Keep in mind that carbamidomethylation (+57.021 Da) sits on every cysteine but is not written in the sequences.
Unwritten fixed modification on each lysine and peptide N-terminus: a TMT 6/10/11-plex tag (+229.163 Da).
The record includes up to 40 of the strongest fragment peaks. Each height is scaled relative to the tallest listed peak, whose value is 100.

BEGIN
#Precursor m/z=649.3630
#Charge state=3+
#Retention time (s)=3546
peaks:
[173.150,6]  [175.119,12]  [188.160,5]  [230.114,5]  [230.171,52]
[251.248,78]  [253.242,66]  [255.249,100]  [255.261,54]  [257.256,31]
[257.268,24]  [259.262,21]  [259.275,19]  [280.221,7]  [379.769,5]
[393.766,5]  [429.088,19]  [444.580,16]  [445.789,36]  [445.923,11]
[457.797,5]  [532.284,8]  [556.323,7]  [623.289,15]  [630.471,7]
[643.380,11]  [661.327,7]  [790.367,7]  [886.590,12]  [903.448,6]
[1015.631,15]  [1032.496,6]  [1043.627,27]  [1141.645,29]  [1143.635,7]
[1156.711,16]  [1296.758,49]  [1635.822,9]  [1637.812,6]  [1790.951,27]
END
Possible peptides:
* KAQQELEEQTQR: probable
Precursor error: +1.9 ppm
Matched intensity: 22%
Bond coverage: 7 of 11
Protein match: Moesin a (A0A3Q2GGU9)
Protein positions: 360-371
Order not shown by the fragments: K1-Q3, Q9-Q11
What each peak is: y1 at 175.119; y4 at 532.284; y5 at 661.327; y6 at 790.367; y7 at 903.448; y8 at 1032.496; b3^2 at 393.766; b4^2 at 457.797; b5 at 1043.627; b6 at 1156.711; b7^2 at 643.380; a2 at 630.471; a5 at 1015.631; tag ion at 230.171

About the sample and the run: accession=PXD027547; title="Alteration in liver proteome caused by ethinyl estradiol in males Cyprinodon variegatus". The sample originates from Cyprinodon variegatus. Sample conditions: run type: fraction series; material: liver; sex: male; TMT mix: 5 ethinyl estradiol 100 ng/L pools and 5 solvent control (DMSO) pools; time: 7 days exposure. The proteins underwent trypsin digestion. The instrument was LTQ Orbitrap Elite.